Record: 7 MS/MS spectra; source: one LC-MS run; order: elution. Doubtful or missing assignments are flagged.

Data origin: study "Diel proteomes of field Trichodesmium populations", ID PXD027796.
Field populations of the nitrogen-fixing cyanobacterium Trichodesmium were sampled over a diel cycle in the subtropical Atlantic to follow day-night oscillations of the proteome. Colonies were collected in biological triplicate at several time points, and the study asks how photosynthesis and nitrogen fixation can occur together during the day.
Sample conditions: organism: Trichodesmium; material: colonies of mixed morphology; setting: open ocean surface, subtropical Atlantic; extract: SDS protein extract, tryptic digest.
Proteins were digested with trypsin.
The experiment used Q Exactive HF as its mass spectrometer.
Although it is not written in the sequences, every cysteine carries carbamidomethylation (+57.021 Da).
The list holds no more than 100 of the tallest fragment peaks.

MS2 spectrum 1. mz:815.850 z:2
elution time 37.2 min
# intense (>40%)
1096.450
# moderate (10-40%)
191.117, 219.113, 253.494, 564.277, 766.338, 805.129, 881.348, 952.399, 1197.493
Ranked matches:
* AFAGSTGSADSDGGTSSR, probable, 90%
Monoisotopic mass: 1629.6867 Da; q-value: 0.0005
Explained peaks: 191.117 = a(2) | 219.113 = b(2) | 564.277 = y(6) | 766.338 = y(8) | 881.348 = y(9) | 952.399 = b(11) | 1096.450 = y(12) | 1197.493 = y(13)

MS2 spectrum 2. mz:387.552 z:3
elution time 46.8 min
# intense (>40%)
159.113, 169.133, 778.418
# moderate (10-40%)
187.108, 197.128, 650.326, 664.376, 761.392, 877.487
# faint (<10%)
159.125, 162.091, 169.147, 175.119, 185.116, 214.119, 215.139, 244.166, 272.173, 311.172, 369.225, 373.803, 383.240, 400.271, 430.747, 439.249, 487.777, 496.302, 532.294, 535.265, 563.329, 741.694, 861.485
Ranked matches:
* SVPVNTYRPK, confident, 99%
Monoisotopic mass: 1159.6350 Da; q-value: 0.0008
Explained peaks: 159.113 = a(2) | 169.133 = int. VP-CO | 187.108 = b(2) | 197.128 = int. VP | 214.119 = int. VN | 244.166 = y(2) | 311.172 = int. PVN | 383.240 = y(3)-NH3 | 400.271 = y(3) | 439.249 = y(7) 2+ | 487.777 = y(8) 2+ | 535.265 = int. NTYR | 563.329 = y(4) | 664.376 = y(5) | 761.392 = b(7) | 778.418 = y(6) | 877.487 = y(7)

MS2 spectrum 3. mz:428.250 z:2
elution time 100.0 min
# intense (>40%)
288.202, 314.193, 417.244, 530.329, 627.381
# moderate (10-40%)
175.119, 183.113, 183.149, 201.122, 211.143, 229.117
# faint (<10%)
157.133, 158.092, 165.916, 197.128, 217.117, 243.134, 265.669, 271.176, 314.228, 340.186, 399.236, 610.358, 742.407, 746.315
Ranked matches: not identified

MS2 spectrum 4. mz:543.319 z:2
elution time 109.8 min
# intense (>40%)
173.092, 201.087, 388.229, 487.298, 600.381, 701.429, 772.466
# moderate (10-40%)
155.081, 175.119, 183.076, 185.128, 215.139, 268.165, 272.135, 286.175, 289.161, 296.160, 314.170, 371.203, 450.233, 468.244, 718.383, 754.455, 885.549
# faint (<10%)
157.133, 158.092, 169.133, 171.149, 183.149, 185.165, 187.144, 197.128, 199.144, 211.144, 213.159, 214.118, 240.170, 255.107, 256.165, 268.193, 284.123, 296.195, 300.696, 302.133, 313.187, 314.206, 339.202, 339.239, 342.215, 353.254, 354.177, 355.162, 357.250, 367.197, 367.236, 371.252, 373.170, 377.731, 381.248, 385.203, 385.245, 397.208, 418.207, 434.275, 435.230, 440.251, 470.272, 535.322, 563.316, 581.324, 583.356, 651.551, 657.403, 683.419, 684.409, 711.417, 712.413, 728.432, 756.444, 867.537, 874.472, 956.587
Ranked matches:
* EALATLVVNR, confident, 99%
Monoisotopic mass: 1084.6241 Da; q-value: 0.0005
Explained peaks: 157.133 = int. AL-CO | 158.092 = y(1)-NH3 | 171.149 = int. VV-CO | 173.092 = a(2) | 175.119 = y(1) | 183.076 = b(2)-H2O | 185.128 = int. AL | 185.165 = int. LV-CO | 187.144 = int. TL-CO | 197.128 = int. TL-H2O | 199.144 = int. VV | 201.087 = b(2) | 213.159 = int. LV | 214.118 = int. VN | 215.139 = int. TL | 256.165 = int. ALA | 272.135 = y(2)-NH3 | 286.175 = a(3) | 289.161 = y(2) | 296.160 = b(3)-H2O | 296.195 = int. TLV-H2O | 300.696 = y(5) 2+ | 313.187 = int. VVN | 314.170 = b(3) | 314.206 = int. TLV | 342.215 = y(6)-H2O 2+ | 367.197 = b(4)-H2O | 371.203 = y(3)-NH3 | 377.731 = y(7)-H2O 2+ | 385.203 = b(4) | 385.245 = int. ATLV | 388.229 = y(3) | 434.275 = y(8)-H2O 2+ | 468.244 = b(5)-H2O | 470.272 = y(4)-NH3 | 487.298 = y(4) | 581.324 = b(6)-H2O | 583.356 = y(5)-NH3 | 600.381 = y(5) | 683.419 = y(6)-H2O | 684.409 = y(6)-NH3 | 701.429 = y(6) | 754.455 = y(7)-H2O | 772.466 = y(7) | 867.537 = y(8)-H2O | 885.549 = y(8) | 956.587 = y(9)

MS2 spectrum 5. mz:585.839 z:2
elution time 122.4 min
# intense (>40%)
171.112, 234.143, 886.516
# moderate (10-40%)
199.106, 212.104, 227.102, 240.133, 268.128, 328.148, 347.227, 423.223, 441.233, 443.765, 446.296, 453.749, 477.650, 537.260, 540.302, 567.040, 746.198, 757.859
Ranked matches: none found

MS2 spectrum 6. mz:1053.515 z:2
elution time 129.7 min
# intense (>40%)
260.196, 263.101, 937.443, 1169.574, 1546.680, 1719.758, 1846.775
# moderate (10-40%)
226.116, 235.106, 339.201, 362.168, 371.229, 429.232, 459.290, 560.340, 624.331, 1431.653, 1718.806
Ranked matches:
* DFVSNFARPPEGNDTAQIK, probable, 90%
Monoisotopic mass: 2105.0178 Da; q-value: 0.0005
Explained peaks: 235.106 = a(2) | 260.196 = y(2) | 263.101 = b(2) | 362.168 = b(3) | 371.229 = y(3)-NH3 | 459.290 = y(4) | 560.340 = y(5) | 937.443 = b(8) | 1169.574 = y(11) | 1431.653 = b(13) | 1546.680 = b(14)

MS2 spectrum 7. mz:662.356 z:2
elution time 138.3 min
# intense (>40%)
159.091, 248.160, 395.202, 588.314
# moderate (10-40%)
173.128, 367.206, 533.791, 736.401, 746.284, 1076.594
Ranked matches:
* ASVHIDLPGWTK, probable, 90%
Monoisotopic mass: 1322.6983 Da; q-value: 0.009
Explained peaks: 159.091 = imm W | 248.160 = y(2) | 367.206 = a(4) | 395.202 = b(4) | 533.791 = y(9) 2+ | 588.314 = y(5) | 736.401 = b(7)